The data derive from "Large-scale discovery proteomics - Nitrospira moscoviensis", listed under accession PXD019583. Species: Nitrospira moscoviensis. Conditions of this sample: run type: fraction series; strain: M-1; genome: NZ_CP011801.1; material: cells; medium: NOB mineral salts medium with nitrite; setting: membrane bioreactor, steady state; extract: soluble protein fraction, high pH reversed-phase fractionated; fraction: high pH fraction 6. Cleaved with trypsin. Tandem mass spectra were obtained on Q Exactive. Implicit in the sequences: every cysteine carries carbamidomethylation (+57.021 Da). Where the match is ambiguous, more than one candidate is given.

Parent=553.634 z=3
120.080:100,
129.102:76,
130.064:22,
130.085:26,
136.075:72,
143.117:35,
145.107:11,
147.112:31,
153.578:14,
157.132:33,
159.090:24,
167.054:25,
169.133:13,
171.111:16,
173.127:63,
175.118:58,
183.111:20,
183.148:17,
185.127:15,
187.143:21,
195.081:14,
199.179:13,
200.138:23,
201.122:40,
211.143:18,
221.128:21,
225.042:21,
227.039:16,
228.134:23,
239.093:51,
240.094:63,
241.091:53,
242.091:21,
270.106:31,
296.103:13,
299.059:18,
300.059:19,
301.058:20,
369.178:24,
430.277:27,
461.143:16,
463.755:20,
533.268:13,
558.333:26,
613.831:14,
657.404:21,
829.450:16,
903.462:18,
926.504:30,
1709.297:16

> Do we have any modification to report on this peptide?
No reportable modification.

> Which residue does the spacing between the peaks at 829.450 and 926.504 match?
Subtraction gives 97.054, which matches the residue mass of proline (P) (97.053).

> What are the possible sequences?
LAAYNLSPGDVQAALR
How sure: secure, 99%

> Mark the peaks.
y1 +R = 175.12; y4 +AAL = 430.28; y5 +Q = 558.33; y6 +V = 657.40; y8 +GD = 829.45; y9 +P = 926.50; y9²⁺ = 463.76; b2 +LA = 185.13; b5 +AYN = 533.27; a2 = 157.13; internal PGD = 270.11; internal PGDV = 369.18; imm. Y = 136.08

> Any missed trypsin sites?
Zero.

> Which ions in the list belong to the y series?
y1, y4, y5, y6, y8 and y9.

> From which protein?
Multidrug efflux system protein (NITMOv2_0022, A0A0K2G680), residues 195 to 210.